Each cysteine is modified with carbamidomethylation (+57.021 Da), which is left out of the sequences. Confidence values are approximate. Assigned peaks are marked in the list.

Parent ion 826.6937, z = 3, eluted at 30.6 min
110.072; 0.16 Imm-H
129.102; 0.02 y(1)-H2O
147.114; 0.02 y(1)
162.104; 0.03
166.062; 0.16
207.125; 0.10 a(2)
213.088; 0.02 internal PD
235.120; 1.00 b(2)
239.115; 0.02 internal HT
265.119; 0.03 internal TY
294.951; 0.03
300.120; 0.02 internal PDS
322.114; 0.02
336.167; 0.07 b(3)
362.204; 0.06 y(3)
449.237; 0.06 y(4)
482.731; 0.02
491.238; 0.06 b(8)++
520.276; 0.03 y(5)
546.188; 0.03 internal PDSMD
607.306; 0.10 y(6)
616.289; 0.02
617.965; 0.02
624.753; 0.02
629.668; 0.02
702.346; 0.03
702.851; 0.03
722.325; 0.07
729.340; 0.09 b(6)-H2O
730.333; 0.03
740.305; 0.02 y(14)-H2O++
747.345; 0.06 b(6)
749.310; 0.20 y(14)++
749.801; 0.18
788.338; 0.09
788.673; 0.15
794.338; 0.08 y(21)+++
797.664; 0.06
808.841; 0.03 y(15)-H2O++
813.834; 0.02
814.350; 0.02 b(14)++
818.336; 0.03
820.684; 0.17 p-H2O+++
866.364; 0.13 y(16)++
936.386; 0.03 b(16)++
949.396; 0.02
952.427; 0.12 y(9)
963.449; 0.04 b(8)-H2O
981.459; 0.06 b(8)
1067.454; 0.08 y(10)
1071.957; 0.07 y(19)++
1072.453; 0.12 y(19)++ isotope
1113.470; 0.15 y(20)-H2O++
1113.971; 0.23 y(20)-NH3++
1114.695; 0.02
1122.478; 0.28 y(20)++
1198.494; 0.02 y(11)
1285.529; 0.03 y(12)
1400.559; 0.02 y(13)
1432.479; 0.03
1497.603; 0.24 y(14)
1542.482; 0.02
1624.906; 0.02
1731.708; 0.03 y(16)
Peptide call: PHTYFTPHPDSMDTEDSASSQK
Probability: 0.99
Modifications: none
Explained intensity: 79%
Bonds covered: 16 of 21
From protein: Centrosomal protein of 72 kDa (CEP72, Q9P209)
Position in protein: 293-314
Species: Homo sapiens
Precursor neutral mass: 2477.059 Da
Stretches of unproven order: Y4-T6, P7-H8, E15-D16, S20-Q21

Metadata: Sample species: Homo sapiens. The digestion used trypsin. Method used for fragmentation: HCD.